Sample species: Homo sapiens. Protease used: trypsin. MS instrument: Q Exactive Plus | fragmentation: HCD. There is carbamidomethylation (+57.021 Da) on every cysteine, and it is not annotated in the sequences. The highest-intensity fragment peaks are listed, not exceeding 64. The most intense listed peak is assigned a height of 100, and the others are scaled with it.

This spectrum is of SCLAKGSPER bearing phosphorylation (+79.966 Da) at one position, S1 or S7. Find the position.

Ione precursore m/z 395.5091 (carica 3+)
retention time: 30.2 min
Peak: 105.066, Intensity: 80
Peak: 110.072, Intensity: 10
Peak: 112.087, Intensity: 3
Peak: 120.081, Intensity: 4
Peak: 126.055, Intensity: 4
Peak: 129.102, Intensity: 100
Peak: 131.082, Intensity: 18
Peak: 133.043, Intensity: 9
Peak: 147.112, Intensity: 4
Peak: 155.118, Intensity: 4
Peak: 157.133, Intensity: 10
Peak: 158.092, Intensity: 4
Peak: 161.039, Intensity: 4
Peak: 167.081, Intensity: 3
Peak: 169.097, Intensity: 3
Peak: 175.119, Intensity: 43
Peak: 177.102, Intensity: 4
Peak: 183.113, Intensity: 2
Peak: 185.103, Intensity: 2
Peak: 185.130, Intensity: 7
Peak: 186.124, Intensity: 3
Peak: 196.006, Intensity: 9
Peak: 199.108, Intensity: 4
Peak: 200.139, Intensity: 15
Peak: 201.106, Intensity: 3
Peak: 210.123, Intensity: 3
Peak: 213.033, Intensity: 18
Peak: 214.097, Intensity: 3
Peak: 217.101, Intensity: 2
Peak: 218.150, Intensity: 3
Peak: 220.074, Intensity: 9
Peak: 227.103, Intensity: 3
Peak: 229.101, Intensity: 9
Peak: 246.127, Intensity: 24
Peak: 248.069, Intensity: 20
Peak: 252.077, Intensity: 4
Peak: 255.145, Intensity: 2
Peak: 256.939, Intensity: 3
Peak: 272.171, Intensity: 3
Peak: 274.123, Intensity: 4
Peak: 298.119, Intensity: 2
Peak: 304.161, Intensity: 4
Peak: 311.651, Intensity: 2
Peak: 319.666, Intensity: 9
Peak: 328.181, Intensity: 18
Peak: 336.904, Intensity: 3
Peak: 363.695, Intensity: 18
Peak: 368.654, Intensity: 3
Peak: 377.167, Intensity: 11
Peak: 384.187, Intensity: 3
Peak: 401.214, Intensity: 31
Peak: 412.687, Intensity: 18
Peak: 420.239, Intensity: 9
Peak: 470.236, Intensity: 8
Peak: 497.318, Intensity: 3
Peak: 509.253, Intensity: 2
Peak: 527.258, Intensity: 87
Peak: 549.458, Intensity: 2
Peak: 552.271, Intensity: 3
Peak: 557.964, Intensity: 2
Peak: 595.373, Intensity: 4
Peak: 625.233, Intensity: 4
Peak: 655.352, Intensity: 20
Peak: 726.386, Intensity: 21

The modification is assigned to S7: SCLAKGS(+79.97)PER. Looking at b2 at 248.069, y6++ at 377.167 and y7++ at 412.687, the match is with S7, not with S1.

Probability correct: 0.99
Fragment assignments:
- y1 +R, 175.119
- y2 +E, 304.161
- y3 +P, 401.214
- y5 +GS(+79.97), 625.233
- y6++ +K, 377.167
- y7++ +A, 412.687
- b2 +SC, 248.069
- y1-NH3, 158.092
- y3-NH3, 384.187
- y4-H3PO4, 470.236
- y5-H3PO4, 527.258
- y6-H3PO4, 655.352
- y6-H3PO4++, 328.181
- y6-NH3++, 368.654
- y7-H3PO4, 726.386
- y7-H3PO4++, 363.695
- y8-H3PO4++, 420.239
- a2, 220.074
- internal-LA-CO, 157.133
- internal-LA, 185.130
- internal-KG, 186.124
- internal-PE-CO, 199.108
- internal-AK, 200.139
- internal-PE, 227.103
- internal-CL-CO, 246.127
- internal-CL, 274.123
- R-NH3 immonium, 112.087
- C(cam) immonium, 133.043